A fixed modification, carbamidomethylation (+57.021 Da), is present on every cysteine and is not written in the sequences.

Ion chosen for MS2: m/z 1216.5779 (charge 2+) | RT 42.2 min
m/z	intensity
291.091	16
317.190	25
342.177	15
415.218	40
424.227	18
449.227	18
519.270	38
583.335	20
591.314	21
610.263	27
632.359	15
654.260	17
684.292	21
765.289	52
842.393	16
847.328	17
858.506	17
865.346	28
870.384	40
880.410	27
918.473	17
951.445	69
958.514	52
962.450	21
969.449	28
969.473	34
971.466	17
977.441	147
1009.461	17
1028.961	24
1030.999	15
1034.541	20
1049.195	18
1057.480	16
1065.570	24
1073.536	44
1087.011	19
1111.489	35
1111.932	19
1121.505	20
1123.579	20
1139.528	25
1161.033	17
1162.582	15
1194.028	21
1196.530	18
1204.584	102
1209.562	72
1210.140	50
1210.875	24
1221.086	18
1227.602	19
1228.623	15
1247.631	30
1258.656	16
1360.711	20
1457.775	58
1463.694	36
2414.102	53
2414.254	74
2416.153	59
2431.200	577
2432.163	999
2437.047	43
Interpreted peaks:
mz,ion
317.190,y3 +AAR
519.270,y5 +AM
632.359,y6 +L
958.514,y10
1073.536,y11 +D
1204.584,y12 +M
1463.694,y15 +STA
1009.461,y19++
415.218,b4
870.384,b7 +YYE
969.449,b8 +V
951.445,b8-H2O
1139.528,b10-H2O
842.393,a7
Interpretation: LTAEYYEVSTAMDGPTALAMAAR [90%]
PTMs: none | Species: Caulobacter vibrioides | Neutral mass: 2431.141 Da | Order taken from the database: L1-E4, Y5-E7, S9-A11, G14-A17, A19-M20, A21-R23

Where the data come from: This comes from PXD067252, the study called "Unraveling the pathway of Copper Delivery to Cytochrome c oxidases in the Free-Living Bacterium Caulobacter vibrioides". Sampled organism(s): Caulobacter vibrioides NA1000. Sample conditions: strain: NA1000; material: whole cells. Cleaved with trypsin. Spectra from timsTOF Pro.